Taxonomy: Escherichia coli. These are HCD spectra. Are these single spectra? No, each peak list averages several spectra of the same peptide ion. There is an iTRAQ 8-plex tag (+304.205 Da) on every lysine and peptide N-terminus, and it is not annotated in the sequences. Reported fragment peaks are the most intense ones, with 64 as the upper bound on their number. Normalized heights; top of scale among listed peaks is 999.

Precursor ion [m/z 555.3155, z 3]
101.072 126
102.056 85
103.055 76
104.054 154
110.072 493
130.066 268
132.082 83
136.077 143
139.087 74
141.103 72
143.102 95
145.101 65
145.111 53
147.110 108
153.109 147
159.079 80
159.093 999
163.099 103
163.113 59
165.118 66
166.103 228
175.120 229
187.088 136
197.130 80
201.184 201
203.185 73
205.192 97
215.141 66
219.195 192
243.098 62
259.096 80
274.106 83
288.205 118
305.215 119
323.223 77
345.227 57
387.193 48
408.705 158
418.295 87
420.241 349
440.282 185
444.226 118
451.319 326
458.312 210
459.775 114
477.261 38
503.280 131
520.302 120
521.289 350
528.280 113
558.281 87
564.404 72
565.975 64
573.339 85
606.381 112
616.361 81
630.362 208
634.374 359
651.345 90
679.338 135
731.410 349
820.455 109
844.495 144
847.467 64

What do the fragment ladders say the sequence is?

The precursor m/z of 555.3155 at charge 3+ translates to a neutral mass of 1662.925 Da.

The y ions, taken from the C-terminus, build up from water plus a proton (19.018):
y1 175.120: +156.102 = R
y3 345.227: +170.107 = a mass that would fit A + V, or G + L/I
y4 458.312: +113.085 = L/I
y5 573.339: +115.027 = D
y6 630.362: +57.023 = G
y7 731.410: +101.048 = T
y8 844.495: +113.085 = L/I
From the last y ion to the intact peptide (MH+): 819.44 = an unassigned stretch

b series read N-terminus first; origin at a proton (1.007):
b1 420.241: +419.234 = D with the terminal +304.21
b2 521.289: +101.048 = T
b3 634.374: +113.085 = L/I
b4 820.455: +186.081 = W

From these steps alone: DTLWLTGDL[gap 170.107]R. Read L as L or I.

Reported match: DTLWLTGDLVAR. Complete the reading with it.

The gap of 170.107 is VA, calculated 170.106.
The whole peptide comes to 1662.925 Da, against 1662.925 measured.

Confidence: confident
Interpreted peaks: 175.120 = y1 +R; 345.227 = y3 +VA; 458.312 = y4 +L; 573.339 = y5 +D; 630.362 = y6 +G; 731.410 = y7 +T; 844.495 = y8 +L; 420.241 = b1 +D; 521.289 = b2 +T; 634.374 = b3 +L; 820.455 = b4 +W; 503.280 = b2-H2O; 616.361 = b3-H2O; 606.381 = a3; 274.106 = internal TGD; 387.193 = internal LTGD; 159.093 = imm. W; 305.215 = cleaved tag